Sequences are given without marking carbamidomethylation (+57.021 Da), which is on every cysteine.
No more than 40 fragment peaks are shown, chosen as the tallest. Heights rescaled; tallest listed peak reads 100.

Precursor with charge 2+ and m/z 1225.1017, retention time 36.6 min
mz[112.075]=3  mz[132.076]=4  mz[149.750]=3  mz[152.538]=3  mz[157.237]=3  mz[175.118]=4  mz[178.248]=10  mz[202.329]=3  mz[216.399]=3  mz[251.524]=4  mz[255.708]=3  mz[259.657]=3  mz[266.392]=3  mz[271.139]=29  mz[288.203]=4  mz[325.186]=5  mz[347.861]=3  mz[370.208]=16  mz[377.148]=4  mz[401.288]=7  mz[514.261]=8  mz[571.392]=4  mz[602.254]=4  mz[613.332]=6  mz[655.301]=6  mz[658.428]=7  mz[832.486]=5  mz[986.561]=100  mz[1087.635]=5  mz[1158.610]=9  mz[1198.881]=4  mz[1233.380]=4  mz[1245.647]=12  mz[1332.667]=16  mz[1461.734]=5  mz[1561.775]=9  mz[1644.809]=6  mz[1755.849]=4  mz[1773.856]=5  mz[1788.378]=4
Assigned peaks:
m/z 175.118: y1
m/z 288.203: y2
m/z 401.288: y3
m/z 571.392: y5
m/z 658.428: y6
m/z 832.486: y8
m/z 986.561: y10
m/z 1158.610: y12
m/z 1245.647: y13
m/z 1332.667: y14
m/z 1561.775: y16
m/z 271.139: b2
m/z 370.208: b3
m/z 514.261: b5
m/z 613.332: b6
m/z 1644.809: y17-CH4SO
m/z 377.148: int. QM[Oxidation]T
Peptide call: NK[Formyl]VSGVQM[Oxidation]TQSSGDPGSSSGILIR - leaning, 80%; [Formyl]-NKVSGVQM[Oxidation]TQSSGDPGSSSGILIR - doubtful, 10%
Measured neutral mass: 2448.189 Da

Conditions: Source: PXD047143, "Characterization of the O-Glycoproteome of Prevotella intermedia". organism=Prevotella intermedia ATCC 25611 = DSM 20706. Recorded for this sample: strain: ATCC 25611. Digestion of the proteins employed trypsin. Spectra were acquired on Orbitrap Fusion Lumos.